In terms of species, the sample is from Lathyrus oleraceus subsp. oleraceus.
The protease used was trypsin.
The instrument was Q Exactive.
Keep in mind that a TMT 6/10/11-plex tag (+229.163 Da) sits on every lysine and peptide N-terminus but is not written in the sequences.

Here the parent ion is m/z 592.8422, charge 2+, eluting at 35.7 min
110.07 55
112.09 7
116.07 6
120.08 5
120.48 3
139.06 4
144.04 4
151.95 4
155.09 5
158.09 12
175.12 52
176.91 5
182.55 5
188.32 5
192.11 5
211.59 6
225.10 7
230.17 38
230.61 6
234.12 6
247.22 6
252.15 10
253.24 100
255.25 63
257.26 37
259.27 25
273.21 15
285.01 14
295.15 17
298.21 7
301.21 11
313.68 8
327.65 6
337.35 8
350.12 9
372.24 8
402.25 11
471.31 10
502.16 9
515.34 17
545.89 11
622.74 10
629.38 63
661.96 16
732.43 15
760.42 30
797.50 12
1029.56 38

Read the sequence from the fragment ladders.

The precursor m/z of 592.8422 at charge 2+ translates to a neutral mass of 1183.670 Da.

b ions read from the N-terminal end; the starting point is a proton (1.007):
b1 301.21: +300.20 = A with the terminal +229.16
b2 402.25: +101.04 = T
b3 515.34: +113.09 = L/I
b4 629.38: +114.04 = N
b5 760.42: +131.04 = M
Last b -> MH+ - H2O (whole peptide): 406.25 = a gap that this step does not resolve

The steps fix ATLNM[gap 406.25], where a mass stands for residues that they leave open. Any L could be I.

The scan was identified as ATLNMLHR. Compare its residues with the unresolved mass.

- LHR: calculated 406.244, observed 406.25
Calculated mass 1183.670 Da; observed 1183.670 Da.

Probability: 98%
Peak identities: imm. H (110.07) | imm. R-NH3 (112.09) | y1-NH3 (158.09) | y1 (175.12) | cleaved tag (230.17) | a1 (273.21) | y2-NH3 (295.15) | b1 (301.21) | b2 (402.25) | b3 (515.34) | b4 (629.38) | a5 (732.43) | b5 (760.42)